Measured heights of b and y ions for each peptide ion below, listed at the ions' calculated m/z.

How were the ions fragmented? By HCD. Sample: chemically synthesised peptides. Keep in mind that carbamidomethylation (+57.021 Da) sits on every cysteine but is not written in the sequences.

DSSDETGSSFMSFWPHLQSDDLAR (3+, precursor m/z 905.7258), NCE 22
-----
- 1337.660 5 [y11]
- 1257.056 6 [y22^2]
- 1213.540 15 [y21^2]
- 1156.026 22 [y20^2]
- 1151.580 31 [y10]
- 1091.505 82 [y19^2]
- 1054.528 5 [y9]
- 1040.981 100 [y18^2]
- 1012.470 35 [y17^2]
- 968.954 41 [y16^2]
- 925.438 39 [y15^2]
- 851.904 34 [y14^2]
- 804.385 9 [y7]
- 786.384 29 [y13^2]
- 779.269 10 [b8]
- 742.868 10 [y12^2]
- 692.237 4 [b7]
- 676.326 4 [y6]
- 669.333 28 [y11^2]
- 635.216 15 [b6]
- 576.294 35 [y10^2]
- 534.168 20 [b5]
- 527.767 7 [y9^2]
- 474.267 4 [y4]
- 405.125 13 [b4]
- 359.240 5 [y3]
- 290.098 4 [b3]
- 203.066 10 [b2]
- 175.119 8 [y1]
-----

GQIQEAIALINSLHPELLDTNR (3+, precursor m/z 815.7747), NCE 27
-----
- 1521.802 2 [y13]
- 1408.718 7 [y12]
- 1294.675 3 [y11]
- 1207.643 2 [y10]
- 1130.618 24 [y20^2]
- 1094.559 17 [y9]
- 1074.076 49 [y19^2]
- 1010.047 73 [y18^2]
- 957.500 44 [y8]
- 945.526 60 [y17^2]
- 924.515 5 [b9]
- 910.007 60 [y16^2]
- 853.465 100 [y15^2]
- 817.947 35 [y14^2]
- 811.431 9 [b8]
- 761.405 39 [y13^2]
- 740.394 8 [b7]
- 731.405 2 [y6]
- 704.863 23 [y12^2]
- 647.841 5 [y11^2]
- 627.310 12 [b6]
- 618.321 3 [y5]
- 556.273 10 [b5]
- 547.783 6 [y9^2]
- 505.237 2 [y4]
- 479.254 2 [y8^2]
- 427.230 6 [b4]
- 390.210 13 [y3]
- 299.171 26 [b3]
- 186.087 81 [b2]
- 175.119 2 [y1]
-----

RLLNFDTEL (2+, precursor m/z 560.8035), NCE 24
-----
- 989.505 100 [b8]
- 860.462 67 [b7]
- 851.415 3 [y7]
- 759.415 45 [b6]
- 644.388 38 [b5]
- 624.288 2 [y5]
- 497.319 15 [b4]
- 495.256 14 [b8^2]
- 477.219 7 [y4]
- 430.735 20 [b7^2]
- 383.277 13 [b3]
- 380.211 3 [b6^2]
- 362.192 8 [y3]
- 270.192 6 [b2]
- 261.145 13 [y2]
- 132.102 48 [y1]
-----

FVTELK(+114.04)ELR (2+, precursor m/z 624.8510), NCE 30
-----
- 1101.626 5 [y8]
- 1002.558 100 [y7]
- 901.510 21 [y6]
- 832.456 2 [b6]
- 772.468 25 [y5]
- 659.383 24 [y4]
- 590.318 2 [b5]
- 551.317 3 [y8^2]
- 501.783 22 [y7^2]
- 477.234 3 [b4]
- 417.246 9 [y3]
- 386.737 4 [y5^2]
- 348.192 7 [b3]
- 288.203 10 [y2]
- 247.144 20 [b2]
- 175.119 10 [y1]
-----